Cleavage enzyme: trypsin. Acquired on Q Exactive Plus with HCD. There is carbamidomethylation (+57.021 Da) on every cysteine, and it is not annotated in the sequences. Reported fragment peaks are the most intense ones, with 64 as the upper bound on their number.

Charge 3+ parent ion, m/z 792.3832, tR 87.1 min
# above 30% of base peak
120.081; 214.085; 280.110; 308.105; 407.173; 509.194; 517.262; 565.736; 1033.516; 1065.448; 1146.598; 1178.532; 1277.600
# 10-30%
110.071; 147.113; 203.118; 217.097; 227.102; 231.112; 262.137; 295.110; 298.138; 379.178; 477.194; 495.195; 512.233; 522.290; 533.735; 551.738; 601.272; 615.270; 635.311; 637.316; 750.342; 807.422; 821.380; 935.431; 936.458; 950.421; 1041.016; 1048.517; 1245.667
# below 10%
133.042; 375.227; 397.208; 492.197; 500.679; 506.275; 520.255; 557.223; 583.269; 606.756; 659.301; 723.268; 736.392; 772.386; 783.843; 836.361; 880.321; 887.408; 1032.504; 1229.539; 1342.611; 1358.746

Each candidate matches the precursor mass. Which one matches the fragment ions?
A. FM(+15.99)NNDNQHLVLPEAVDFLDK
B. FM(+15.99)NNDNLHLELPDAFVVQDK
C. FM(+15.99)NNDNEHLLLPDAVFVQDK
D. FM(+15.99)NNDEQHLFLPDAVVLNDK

FM(+15.99)NNDNQHLVLPEAVDFLDK, labeled A. How many b and y ions does each candidate match? 19 for A, 4 for B, 4 for C and 4 for D.

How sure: confident, 99%
Peak labels:
- 110.07: immonium H
- 120.08: immonium F
- 147.11: y(1)
- 227.10: PE internal
- 231.11: b(2)-CH4SO
- 262.14: y(2)
- 295.11: b(2)
- 298.14: PEA internal
- 397.21: PEAV internal
- 495.20: DNQH internal
- 500.68: b(8)-NH3 2+
- 509.19: b(8) 2+
- 512.23: PEAVD internal
- 517.26: y(9) 2+
- 522.29: y(4)
- 557.22: b(9)-NH3 2+
- 565.74: b(9) 2+
- 606.76: b(10)-NH3 2+
- 615.27: b(10) 2+
- 637.32: y(5)
- 659.30: PEAVDF internal
- 807.42: y(7)
- 880.32: b(7)
- 936.46: y(8)
- 1032.50: y(18)-NH3 2+
- 1033.52: y(9)
- 1041.02: y(18) 2+
- 1146.60: y(10)
- 1229.54: b(10)
- 1245.67: y(11)
- 1342.61: b(11)
- 1358.75: y(12)